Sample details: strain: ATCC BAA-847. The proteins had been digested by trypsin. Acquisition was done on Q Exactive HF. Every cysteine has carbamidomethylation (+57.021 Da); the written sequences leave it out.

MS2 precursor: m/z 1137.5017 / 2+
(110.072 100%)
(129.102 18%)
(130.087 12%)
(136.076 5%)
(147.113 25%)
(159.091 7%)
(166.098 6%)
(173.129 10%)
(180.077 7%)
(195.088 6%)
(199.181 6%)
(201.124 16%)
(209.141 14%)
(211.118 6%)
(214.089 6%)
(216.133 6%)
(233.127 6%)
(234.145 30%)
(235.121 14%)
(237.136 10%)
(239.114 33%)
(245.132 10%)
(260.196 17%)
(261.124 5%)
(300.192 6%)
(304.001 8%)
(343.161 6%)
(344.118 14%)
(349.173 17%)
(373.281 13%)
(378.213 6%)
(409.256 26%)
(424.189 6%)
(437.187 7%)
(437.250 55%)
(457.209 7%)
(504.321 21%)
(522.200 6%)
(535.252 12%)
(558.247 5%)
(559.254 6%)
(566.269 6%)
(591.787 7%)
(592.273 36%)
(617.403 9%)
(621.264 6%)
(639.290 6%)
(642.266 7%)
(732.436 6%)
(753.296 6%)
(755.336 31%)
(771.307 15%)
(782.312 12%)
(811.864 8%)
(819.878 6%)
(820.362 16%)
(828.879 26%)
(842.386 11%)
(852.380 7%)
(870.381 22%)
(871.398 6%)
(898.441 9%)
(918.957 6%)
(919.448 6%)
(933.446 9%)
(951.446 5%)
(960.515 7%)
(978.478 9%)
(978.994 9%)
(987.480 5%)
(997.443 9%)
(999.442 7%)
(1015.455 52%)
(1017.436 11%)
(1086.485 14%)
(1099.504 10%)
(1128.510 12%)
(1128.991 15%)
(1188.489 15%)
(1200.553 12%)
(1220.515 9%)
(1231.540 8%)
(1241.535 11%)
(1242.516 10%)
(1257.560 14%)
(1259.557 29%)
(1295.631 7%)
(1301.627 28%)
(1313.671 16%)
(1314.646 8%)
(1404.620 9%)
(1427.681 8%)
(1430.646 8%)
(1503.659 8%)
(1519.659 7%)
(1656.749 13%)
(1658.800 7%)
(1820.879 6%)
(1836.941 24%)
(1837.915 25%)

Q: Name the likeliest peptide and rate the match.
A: HTGTGGMEVFGNAPYYGWDSK, confident

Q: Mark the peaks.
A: 110.072 is imm H; 1015.455 is y8; 592.273 is y5; 239.114 is b2; 755.336 is y6; 234.145 is y2; 1259.557 is b13; 147.113 is y1; 870.381 is b9; 129.102 is y1-H2O; 349.173 is y3; 771.307 is b8; 1128.991 is p-NH3^2+; 1257.560 is y11; 1086.485 is y9; 130.087 is y1-NH3; 535.252 is y4; 782.312 is int. PYYGWD; 1128.510 is p-H2O^2+; 842.386 is a9; 1017.436 is b10; 1241.535 is b13-H2O; 1242.516 is b13-NH3; 1404.620 is y12; 997.443 is y8-H2O; 999.442 is b10-H2O; 1519.659 is b15; 159.091 is imm W; 852.380 is b9-H2O; 642.266 is b7; 424.189 is int. PYY; 233.127 is int. PY-CO; 753.296 is b8-H2O; 621.264 is b13-H2O^2+; 522.200 is int. YGWD; 211.118 is a2; 216.133 is y2-H2O; 136.076 is imm Y; 261.124 is int. PY

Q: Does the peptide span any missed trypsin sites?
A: Missed sites: 0.

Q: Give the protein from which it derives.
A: Lipase family protein (HCBAA847_1584, A0AAI8MNE3), residues 759 to 779 (not unique: other genes encoding it, 1).